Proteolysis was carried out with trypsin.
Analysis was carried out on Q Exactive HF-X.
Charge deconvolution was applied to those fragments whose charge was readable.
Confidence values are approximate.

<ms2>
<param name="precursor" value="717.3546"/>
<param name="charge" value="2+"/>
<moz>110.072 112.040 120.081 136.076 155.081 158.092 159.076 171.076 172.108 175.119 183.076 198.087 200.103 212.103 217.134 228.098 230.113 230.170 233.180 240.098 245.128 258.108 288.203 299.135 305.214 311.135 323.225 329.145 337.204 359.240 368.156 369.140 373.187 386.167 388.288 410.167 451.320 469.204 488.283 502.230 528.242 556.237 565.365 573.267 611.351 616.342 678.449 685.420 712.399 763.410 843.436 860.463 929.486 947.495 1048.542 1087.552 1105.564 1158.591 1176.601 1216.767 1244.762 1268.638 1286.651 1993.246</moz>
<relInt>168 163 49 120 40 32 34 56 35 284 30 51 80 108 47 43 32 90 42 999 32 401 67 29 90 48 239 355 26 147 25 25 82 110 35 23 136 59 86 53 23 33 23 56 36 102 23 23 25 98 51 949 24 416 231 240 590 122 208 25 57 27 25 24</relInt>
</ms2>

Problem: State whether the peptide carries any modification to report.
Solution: Affirmative: acetylation on the N-terminus.

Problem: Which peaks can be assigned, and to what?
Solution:
175.119: y1+ +R
288.203: y2+ +I
359.240: y3+ +A
488.283: y4+ +E
616.342: y5+ +Q
763.410: y6+ +F
860.463: y7+ +P
947.495: y8+ +S
1048.542: y9+ +T
1105.564: y10+ +G
1176.601: y11+ +A
258.108: b2+ +[Acetyl]-SQ
329.145: b3+ +A
386.167: b4+ +G
158.092: y1-NH3+
843.436: y7-NH3+
929.486: y8-H2O+
1087.552: y10-H2O+
1158.591: y11-H2O+
1286.651: y12-H2O+
240.098: b2-H2O+
311.135: b3-H2O+
368.156: b4-H2O+
369.140: b4-NH3+
469.204: b5-H2O+
556.237: b6-H2O+
230.113: a2+
159.076: int. GT
172.108: int. QA-CO
200.103: int. QA
217.134: int. PF-CO
245.128: int. PF
373.187: int. PFQ
502.230: int. PFQE
573.267: int. PFQEA
120.081: Imm-F

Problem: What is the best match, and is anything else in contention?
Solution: [Acetyl]-SQAGTSPFQEAIR, probability 0.99